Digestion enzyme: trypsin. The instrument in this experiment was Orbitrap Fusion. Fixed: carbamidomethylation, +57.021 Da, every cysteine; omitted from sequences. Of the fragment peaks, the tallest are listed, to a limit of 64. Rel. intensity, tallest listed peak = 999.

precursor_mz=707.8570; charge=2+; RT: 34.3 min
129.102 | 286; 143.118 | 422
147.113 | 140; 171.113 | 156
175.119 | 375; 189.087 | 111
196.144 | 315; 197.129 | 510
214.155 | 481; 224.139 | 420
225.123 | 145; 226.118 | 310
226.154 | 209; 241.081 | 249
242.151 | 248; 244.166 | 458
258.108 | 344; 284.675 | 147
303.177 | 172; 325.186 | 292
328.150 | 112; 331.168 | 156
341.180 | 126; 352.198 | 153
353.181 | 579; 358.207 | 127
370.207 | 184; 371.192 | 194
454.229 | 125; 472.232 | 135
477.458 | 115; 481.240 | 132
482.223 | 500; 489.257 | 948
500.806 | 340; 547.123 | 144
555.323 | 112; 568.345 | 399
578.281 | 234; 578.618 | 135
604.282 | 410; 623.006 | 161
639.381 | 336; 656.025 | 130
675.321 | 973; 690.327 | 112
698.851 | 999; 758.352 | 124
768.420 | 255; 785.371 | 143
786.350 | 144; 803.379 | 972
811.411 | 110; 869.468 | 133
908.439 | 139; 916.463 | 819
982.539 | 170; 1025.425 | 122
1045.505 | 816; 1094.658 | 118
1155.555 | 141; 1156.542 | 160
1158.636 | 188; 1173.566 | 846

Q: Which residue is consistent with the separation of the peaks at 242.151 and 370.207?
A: Gap: 128.056 | Match: glutamine (Q) | Residue mass: 128.059

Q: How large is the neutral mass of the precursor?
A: That works out to 1413.699 Da: (m/z − 1.00728) × 2.

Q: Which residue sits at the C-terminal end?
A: Arginine (R)

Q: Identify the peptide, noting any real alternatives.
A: QLQELQADWQR
Conf.: confident

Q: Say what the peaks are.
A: 175.119 [y1], 214.155 [a2], 224.139 [b2-H2O], 225.123 [b2-NH3], 242.151 [b2], 258.108 [int. QE], 303.177 [y2], 352.198 [b3-H2O], 353.181 [b3-NH3], 370.207 [b3], 371.192 [int. LQE], 472.232 [y3-NH3], 481.240 [b4-H2O], 482.223 [b4-NH3], 489.257 [y3], 578.281 [y9-H2O^2], 604.282 [y4], 675.321 [y5], 698.851 [parent-H2O^2], 785.371 [y6-H2O], 786.350 [y6-NH3], 803.379 [y6], 908.439 [b8-H2O], 916.463 [y7], 1045.505 [y8], 1155.555 [y9-H2O], 1156.542 [y9-NH3], 1173.566 [y9]

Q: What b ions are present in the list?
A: b2 and b3.

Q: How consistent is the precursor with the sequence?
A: Calculated m/z: 707.8573; error: -0.4 ppm.